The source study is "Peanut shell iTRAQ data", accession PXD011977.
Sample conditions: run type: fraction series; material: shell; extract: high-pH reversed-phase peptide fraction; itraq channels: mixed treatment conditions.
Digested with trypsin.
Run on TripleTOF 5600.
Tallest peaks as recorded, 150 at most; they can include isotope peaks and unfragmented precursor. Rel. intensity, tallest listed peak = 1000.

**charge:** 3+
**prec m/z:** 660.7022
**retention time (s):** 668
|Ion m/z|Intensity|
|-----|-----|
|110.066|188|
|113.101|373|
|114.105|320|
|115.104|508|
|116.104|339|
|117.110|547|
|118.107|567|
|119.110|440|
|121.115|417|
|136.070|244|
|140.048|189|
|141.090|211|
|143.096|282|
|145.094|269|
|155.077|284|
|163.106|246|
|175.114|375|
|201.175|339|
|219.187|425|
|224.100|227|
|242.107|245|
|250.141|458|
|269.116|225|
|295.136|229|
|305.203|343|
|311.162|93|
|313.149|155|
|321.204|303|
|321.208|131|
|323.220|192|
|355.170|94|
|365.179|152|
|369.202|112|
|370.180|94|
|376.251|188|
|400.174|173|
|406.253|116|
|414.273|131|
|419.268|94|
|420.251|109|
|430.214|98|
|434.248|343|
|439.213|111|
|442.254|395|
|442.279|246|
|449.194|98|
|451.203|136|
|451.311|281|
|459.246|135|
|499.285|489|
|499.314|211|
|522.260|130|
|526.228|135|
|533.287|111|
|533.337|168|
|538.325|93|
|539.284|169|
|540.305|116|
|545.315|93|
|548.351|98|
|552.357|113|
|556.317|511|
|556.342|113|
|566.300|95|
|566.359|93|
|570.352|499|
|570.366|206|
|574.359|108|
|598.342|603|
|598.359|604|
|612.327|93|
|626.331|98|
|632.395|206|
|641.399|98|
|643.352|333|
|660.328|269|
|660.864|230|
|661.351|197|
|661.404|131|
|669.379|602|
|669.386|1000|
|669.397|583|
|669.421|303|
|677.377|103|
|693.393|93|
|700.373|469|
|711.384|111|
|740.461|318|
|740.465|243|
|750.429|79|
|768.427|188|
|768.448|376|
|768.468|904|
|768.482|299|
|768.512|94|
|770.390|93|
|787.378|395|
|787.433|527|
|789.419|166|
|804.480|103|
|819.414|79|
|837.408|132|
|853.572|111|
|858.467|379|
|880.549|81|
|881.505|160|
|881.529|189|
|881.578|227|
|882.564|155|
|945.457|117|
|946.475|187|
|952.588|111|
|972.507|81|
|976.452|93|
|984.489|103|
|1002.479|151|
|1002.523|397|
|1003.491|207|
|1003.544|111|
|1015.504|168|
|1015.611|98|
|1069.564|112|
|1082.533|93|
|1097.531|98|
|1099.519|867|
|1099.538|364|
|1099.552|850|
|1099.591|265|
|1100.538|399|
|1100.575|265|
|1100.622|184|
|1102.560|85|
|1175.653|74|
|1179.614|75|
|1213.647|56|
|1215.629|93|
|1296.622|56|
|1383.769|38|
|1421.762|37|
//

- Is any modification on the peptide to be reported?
  Yes, this peptide carries an iTRAQ 8-plex tag on the N-terminus.

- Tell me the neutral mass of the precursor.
  1979.085 Da; that is (m/z − 1.00728) times 3.

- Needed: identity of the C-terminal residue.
  It is arginine (R).

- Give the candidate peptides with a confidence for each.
  [+304.2054]-HGVAVIPGSASGSPGNLR [firm, 99%]

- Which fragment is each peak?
  y(5) 556.317
y(6) 643.352
y(7) 700.373
y(10) 945.457
y(11) 1002.479
y(12) 1099.552
b(1) 442.279
b(2) 499.285
b(3) 598.359
b(4) 669.397
b(5) 768.468
b(12)++ 669.379
y(5)-NH3 539.284
y(6)-NH3 626.331
y(8)-NH3 770.390
y(11)-H2O 984.489
y(12)-NH3 1082.533
a(1) 414.273
a(3) 570.366
a(4) 641.399
internal-PGSA 313.149
reporter ion 113.101
reporter ion 114.105
reporter ion 115.104
reporter ion 116.104
reporter ion 117.110
reporter ion 118.107
reporter ion 119.110
reporter ion 121.115

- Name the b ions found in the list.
  b1, b2, b3, b4, b5 and b12.

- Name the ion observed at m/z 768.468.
  m/z 768.468 is labelled b(5), which refers to the first 5 residues (HGVAV), charge 1+.

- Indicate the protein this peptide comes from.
  Aminotransferase class I/classII large domain-containing protein (Ahy_B09g094760, A0A444XCE4), residues 378 to 395 (other genes whose proteins hold it: 1).